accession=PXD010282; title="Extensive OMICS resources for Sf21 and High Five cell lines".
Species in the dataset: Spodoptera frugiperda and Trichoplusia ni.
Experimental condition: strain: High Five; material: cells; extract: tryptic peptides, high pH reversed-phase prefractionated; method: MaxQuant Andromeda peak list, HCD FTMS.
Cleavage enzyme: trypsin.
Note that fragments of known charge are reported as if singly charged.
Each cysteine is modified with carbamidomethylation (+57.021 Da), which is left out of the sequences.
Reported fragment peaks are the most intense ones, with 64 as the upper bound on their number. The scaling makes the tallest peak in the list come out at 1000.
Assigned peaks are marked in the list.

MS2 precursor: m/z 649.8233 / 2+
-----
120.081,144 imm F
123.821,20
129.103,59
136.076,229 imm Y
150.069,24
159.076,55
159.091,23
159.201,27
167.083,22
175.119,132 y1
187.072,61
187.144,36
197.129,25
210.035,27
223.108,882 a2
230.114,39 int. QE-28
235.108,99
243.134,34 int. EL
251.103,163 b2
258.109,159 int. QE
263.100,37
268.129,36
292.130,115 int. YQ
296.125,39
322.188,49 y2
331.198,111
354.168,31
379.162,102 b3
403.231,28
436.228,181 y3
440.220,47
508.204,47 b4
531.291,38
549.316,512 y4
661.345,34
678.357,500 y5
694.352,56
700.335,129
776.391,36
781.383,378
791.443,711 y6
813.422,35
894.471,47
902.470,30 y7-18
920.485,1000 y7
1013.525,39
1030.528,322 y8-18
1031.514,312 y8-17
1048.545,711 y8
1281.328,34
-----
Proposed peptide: SYQELELNFR, 0.99
Chemical formula: C58H87N15O19
Calculated mass: 1297.6303 Da
Precursor error: +1.4 ppm
Bonds covered: 8 of 9
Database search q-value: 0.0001
Neutral mass: 1297.632 Da